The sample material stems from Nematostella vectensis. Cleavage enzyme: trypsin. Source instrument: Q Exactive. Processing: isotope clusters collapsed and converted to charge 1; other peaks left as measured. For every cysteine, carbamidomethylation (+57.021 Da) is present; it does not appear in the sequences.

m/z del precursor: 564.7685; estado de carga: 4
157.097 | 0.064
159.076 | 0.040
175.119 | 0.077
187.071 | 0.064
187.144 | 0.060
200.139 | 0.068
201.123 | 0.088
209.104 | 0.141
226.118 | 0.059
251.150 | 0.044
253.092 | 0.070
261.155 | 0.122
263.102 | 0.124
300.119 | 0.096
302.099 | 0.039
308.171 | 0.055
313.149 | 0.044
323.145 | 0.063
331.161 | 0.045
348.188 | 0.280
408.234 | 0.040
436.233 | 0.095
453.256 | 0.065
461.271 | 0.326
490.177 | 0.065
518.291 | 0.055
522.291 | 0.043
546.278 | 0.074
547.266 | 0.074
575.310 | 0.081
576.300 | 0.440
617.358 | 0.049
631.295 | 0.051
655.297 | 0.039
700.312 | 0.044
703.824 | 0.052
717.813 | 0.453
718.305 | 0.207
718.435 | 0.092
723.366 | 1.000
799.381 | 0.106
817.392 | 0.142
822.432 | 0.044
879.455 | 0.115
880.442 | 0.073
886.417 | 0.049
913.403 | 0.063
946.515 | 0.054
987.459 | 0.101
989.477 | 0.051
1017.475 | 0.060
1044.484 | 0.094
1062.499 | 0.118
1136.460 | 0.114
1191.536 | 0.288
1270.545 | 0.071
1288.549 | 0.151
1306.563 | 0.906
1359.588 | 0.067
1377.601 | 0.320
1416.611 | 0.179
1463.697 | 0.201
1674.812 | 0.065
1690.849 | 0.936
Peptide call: GIHGEHSVSTGEDAGVFDISNK
Certainty: very high
Molecular formula: C95H146N28O36; Calculated monoisotopic mass: 2255.0455 Da; Matched intensity: 64%
Peak assignments: 157.097 [internal GV], 159.076 [internal TG], 187.071 [internal GE], 201.123 [internal IS], 251.150 [internal IH], 261.155 [y2], 263.102 [internal FD], 302.099 [internal GED], 308.171 [b3], 331.161 [y3-NH3], 348.188 [y3], 461.271 [y4], 576.300 [y5], 631.295 [b6], 700.312 [b7-H2O], 717.813 [b15++], 723.366 [y6], 799.381 [b8-H2O], 817.392 [b8], 822.432 [y7], 879.455 [y8], 886.417 [b9-H2O], 987.459 [b10-H2O], 1044.484 [b11-H2O], 1062.499 [b11], 1191.536 [b12], 1288.549 [b13-H2O], 1306.563 [b13], 1359.588 [b14-H2O], 1377.601 [b14], 1416.611 [b15-H2O]